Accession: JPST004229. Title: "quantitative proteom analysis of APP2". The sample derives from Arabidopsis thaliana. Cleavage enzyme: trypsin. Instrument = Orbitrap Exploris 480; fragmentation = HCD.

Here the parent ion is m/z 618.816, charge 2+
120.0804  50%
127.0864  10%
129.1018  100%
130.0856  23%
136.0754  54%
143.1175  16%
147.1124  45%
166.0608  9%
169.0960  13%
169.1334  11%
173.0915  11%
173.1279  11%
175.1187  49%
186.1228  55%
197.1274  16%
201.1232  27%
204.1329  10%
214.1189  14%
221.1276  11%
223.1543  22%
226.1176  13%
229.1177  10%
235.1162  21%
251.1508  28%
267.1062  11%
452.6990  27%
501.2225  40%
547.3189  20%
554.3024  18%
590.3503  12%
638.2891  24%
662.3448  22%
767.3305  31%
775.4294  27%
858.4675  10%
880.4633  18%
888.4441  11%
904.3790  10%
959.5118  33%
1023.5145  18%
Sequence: NVTM[+15.9949]LDIASTR
Est. probability: 0.99
PTMs: oxidation on M4
Molecular formula: C50H89N15O19S
Calculated mass: 1235.6180 Da
Matched peaks: {"186.1228": "a2", "175.1187": "y1", "959.5118": "y9-CH4SO", "775.4294": "y7", "662.3448": "y6", "547.3189": "y5", "1023.5145": "y9", "214.1189": "b2", "858.4675": "y8-CH4SO"}